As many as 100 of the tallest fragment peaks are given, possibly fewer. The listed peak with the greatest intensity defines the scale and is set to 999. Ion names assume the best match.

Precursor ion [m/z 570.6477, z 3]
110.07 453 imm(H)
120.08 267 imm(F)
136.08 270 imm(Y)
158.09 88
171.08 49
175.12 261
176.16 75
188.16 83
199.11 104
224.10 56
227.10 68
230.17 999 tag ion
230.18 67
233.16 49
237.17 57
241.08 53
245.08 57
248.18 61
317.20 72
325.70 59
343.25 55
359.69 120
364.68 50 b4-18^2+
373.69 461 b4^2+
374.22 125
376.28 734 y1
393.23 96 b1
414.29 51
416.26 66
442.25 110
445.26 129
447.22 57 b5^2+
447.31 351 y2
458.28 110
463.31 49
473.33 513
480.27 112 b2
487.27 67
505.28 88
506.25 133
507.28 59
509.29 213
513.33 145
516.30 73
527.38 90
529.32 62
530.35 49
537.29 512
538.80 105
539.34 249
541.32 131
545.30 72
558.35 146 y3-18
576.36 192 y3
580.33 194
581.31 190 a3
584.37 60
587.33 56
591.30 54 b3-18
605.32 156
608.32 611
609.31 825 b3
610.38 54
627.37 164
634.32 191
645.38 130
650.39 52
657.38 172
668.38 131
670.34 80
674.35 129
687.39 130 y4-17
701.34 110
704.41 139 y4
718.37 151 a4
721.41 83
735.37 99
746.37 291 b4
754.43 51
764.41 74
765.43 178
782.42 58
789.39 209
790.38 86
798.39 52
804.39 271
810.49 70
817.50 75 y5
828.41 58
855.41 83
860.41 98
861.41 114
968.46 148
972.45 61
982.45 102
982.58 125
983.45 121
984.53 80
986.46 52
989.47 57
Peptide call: [TMT6plex]-YSEHFLQEAK[TMT6plex] (almost certain, 99%)
Elemental formula: C73[13C]8H122N16[15N]2O22
Calculated monoisotopic mass: 1708.9190 Da
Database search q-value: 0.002
Organism: Sus scrofa
Neutral mass: 1708.921 Da
Order taken from the database: none
Probably mixed in: [TMT6plex]-SGYAIQADEEQLR, 3+, precursor 570.30. Ions: y1 175.12, b2 374.22, y3 416.26, b3 537.29, y4 545.30, b4 608.32, y5 674.35, b5 721.41, y7 860.41

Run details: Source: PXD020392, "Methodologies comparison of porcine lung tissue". The material is from Sus scrofa domesticus. Recorded for this sample: material: lung tissue; tmt mix: control and hydrogen sulfide inhalation lung samples; fraction: fraction 4. The digestion used trypsin. The mass spectrometer used was Orbitrap Fusion Lumos, with HCD as the fragmentation method.